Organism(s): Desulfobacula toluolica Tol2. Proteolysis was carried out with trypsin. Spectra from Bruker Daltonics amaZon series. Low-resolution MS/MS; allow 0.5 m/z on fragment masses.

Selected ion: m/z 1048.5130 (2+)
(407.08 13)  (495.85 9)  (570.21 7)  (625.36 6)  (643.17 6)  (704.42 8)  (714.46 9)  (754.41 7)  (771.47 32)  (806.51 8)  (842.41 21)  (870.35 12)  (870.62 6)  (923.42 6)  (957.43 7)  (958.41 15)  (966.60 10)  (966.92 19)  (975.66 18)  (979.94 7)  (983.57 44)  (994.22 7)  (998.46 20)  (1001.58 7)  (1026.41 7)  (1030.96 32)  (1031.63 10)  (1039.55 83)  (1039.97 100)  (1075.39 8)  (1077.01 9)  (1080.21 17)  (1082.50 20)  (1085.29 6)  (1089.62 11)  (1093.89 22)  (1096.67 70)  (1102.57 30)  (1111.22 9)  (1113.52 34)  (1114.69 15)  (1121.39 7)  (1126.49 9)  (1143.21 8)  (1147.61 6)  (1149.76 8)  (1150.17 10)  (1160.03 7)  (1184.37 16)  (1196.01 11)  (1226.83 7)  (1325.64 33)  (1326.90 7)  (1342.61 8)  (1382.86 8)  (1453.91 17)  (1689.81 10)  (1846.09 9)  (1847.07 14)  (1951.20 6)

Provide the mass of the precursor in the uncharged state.
Mass (neutral) 2095.011 Da, computed as (m/z − 1.00728) × 2.

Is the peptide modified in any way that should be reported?
No.

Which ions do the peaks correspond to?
{"407.08": "y3 +FLK", "570.21": "y4 +Y", "771.47": "y6 +SN", "870.35": "y7 +V", "983.57": "y8 +L", "1382.86": "y12", "1453.91": "y13 +A", "1846.09": "y17", "923.42": "y17 2+", "979.94": "y18 2+ +I", "643.17": "b6", "714.46": "b7 +A", "842.41": "b8 +Q", "998.46": "b10 +GV", "1113.52": "b11 +D", "1325.64": "b13 +LV", "1689.81": "b16 +SNY", "975.66": "b18 2+ +FL", "754.41": "y6-NH3", "625.36": "b6-H2O", "966.60": "y8-NH3 or b18-H2O 2+", "1039.55": "precursor-H2O 2+", "1114.69": "b11 iso1"}

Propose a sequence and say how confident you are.
1) HIGTSFAQGVDLVSNYFLK (99%)

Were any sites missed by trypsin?
None were missed.

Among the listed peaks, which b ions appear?
b6, b7, b8, b10, b11, b13, b16 and b18.